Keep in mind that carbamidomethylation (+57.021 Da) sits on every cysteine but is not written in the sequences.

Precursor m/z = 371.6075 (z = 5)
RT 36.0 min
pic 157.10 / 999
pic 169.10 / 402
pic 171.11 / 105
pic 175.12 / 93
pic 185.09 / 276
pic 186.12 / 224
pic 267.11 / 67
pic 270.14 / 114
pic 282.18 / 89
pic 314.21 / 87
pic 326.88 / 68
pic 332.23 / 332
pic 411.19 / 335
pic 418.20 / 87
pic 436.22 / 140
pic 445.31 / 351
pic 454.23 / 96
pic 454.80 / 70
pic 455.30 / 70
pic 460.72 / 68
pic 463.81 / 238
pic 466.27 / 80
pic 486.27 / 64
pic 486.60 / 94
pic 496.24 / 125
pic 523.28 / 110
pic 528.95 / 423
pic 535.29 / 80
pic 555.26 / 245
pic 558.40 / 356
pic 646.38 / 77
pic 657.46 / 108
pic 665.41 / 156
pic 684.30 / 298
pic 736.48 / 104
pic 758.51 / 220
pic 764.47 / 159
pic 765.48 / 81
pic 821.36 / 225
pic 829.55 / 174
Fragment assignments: 157.10 (b2+), 528.95 (y13+++), 411.19 (y6++), 684.30 (y5+), 555.26 (y4+), 821.36 (y6+), 496.24 (y8++), 171.11 (internal-GL), 486.60 (y12+++ iso1), 175.12 (y1+), 418.20 (y3+), 460.72 (y7++), 267.11 (internal-HE), 486.27 (y12+++)
Assignment: VGLQRPLVAVHEHNER [99%]
Modifications: none
Formula: C80H132N28O23
Backbone bonds with an ion: 10 of 15
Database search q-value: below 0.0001
Measured neutral mass: 1853.001 Da
Residues the ladder does not order: V1-G2, R5-V8, N14-E15

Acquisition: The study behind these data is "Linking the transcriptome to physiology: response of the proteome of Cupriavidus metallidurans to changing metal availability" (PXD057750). organism=Cupriavidus metallidurans CH34. Conditions of this sample: medium: Tris-buffered mineral salt medium with sodium gluconate. Peptides were generated by digestion with trypsin. Recorded with HCD fragmentation (instrument: Orbitrap Exploris 480).